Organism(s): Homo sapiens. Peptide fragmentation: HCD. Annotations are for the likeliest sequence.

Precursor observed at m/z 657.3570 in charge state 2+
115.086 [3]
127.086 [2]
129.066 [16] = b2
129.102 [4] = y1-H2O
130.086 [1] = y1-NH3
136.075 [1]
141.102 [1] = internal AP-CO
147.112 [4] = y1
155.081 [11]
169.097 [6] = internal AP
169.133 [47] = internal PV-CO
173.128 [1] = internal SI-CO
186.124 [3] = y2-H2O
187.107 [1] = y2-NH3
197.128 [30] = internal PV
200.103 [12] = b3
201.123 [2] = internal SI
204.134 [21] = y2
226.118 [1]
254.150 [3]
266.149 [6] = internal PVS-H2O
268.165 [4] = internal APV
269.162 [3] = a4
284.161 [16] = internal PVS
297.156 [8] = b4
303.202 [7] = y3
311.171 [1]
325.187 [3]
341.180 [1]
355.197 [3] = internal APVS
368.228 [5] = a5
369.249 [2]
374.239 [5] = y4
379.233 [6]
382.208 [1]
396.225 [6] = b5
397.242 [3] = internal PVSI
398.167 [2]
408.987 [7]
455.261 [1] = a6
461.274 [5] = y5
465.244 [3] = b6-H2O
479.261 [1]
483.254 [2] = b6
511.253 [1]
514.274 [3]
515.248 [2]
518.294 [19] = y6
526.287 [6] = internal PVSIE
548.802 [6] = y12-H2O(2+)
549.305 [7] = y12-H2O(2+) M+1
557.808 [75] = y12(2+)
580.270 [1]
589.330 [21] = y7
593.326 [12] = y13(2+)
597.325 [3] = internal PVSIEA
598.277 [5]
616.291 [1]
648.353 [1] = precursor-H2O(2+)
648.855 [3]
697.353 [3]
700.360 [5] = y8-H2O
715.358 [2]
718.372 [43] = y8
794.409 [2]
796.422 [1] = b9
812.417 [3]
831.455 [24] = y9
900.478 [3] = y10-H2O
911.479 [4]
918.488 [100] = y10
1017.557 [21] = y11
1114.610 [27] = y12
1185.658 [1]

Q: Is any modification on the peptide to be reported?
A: No, none to report.

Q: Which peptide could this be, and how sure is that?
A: GAAPVSIEAGSAVGK (near certain)

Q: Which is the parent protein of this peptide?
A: Mucin-20 (MUC20, Q8N307), residues 548 to 562.

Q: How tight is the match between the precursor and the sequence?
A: Calculated m/z 657.3566 implies an error of +0.6 ppm.

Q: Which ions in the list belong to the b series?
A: b2, b3, b4, b5, b6 and b9.

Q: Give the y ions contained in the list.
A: y1, y2, y3, y4, y5, y6, y7, y8, y9, y10, y11, y12 and y13.